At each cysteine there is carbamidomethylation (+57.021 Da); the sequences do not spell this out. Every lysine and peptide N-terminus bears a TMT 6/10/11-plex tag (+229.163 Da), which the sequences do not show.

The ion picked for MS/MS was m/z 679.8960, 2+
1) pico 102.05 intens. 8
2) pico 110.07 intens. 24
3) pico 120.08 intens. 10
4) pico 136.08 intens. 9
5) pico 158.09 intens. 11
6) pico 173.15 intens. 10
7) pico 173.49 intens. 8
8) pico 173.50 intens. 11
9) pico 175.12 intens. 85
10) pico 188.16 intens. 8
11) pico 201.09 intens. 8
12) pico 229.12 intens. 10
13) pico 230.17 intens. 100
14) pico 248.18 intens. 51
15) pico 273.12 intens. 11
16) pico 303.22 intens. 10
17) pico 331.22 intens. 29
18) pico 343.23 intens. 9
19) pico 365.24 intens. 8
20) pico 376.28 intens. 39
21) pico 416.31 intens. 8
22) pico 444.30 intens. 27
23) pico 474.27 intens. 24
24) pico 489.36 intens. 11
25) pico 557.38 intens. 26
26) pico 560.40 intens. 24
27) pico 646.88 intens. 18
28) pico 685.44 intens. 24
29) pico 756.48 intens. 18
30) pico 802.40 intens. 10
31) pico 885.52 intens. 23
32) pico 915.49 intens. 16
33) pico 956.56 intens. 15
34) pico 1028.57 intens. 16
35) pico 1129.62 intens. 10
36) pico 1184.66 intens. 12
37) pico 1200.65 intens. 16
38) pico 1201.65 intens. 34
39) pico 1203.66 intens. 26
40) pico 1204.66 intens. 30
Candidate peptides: {"TLLQAEALDR": 0.99}
PTMs: only the fixed ones
Elemental formula: C56[13C]4H104N15[15N]O19
Precursor mass error: +0.5 ppm
Explained intensity: 58%
Bond coverage: 8 of 9
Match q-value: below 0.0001
From protein: GTP:AMP phosphotransferase AK3, mitochondrial (AK3, A0A8D1W4U1)
Location: 95-104
Taxon: Sus scrofa
Neutral mass: 1357.777 Da
Peak identities: 230.17 -> cleaved tag, 175.12 -> y1, 331.22 -> b1, 444.30 -> b2, 557.38 -> b3, 474.27 -> y4, 685.44 -> b4, 885.52 -> b6, 756.48 -> b5, 915.49 -> y8, 1028.57 -> y9, 956.56 -> b7, 1184.66 -> b9, 273.12 -> y2-NH3, 158.09 -> y1-NH3, 303.22 -> a1, 802.40 -> y7, 229.12 -> internal LD, 201.09 -> internal AE, 102.05 -> imm E, 416.31 -> a2

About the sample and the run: Sampled organism(s): Sus scrofa domesticus. The study asks how low cumulative doses of doxorubicin affect the myocardium of pigs with pre-existing left ventricular pressure overload from aortic banding. Sixteen pigs were split into control, doxorubicin, banding and banding plus doxorubicin groups, and the heart tissue was analysed by TMT10plex quantitative proteomics, with groups mixed within each multiplex run. Recorded for this sample: strain: Large White; material: myocardial tissue. Protease used: trypsin. Precursors were fragmented using HCD; instrument: Orbitrap Fusion.